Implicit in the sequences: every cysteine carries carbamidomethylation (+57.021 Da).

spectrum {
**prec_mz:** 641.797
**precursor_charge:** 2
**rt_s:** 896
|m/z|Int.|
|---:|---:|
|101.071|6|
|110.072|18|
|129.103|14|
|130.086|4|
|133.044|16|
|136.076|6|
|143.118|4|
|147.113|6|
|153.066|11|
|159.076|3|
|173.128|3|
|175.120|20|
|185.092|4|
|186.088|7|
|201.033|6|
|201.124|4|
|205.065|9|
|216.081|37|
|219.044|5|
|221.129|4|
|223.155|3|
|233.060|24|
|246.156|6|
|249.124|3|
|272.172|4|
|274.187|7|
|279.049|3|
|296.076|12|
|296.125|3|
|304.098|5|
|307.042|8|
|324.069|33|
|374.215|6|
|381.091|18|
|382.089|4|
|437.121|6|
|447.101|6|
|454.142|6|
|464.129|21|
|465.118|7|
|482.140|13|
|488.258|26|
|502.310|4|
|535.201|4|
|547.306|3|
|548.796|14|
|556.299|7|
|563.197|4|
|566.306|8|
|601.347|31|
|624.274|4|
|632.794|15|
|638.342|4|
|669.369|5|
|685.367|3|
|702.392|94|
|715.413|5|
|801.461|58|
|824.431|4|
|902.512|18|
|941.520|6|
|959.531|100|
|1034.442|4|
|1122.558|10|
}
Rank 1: CM(diox)GTVTLNQAR [good]
Modifications: dioxidation on M2; Molecular formula: C49H87N17O19S2; Calculated mass: 1281.5806 Da; Bonds covered: 10 of 10; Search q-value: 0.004; Taxon: Homo sapiens
Assigned peaks: {"immonium Q": 101.071, "a1": 133.044, "GT internal": 159.076, "TV-CO internal": 173.128, "y1": 175.120, "TV internal": 201.124, "y2": 246.156, "a2": 296.076, "b2": 324.069, "y3": 374.215, "b3": 381.091, "a4": 454.142, "b4-H2O": 464.129, "b4": 482.140, "y4": 488.258, "b5-H2O": 563.197, "y5": 601.347, "precursor-H2O 2+": 632.794, "y6-NH3": 685.367, "y6": 702.392, "y7": 801.461, "y8": 902.512, "y9-H2O": 941.520, "y9": 959.531, "y10": 1122.558}

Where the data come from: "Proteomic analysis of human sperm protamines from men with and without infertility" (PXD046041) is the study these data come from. Source organism: Homo sapiens. Hypotonic sperm lysis, reduction/alkylation, HCl acid extraction and TCA precipitation of protamines; SDS-PAGE protamine 1/2 bands digested with trypsin, chymotrypsin or elastase; nanoLC C18 30 min gradient, Orbitrap Fusion Lumos data-dependent MS/MS. Sample conditions: material: sperm; extract: acid-extracted protamines, gel bands of protamine 1 and 2. Cleaved with trypsin. The peptides were measured on Orbitrap Fusion Lumos.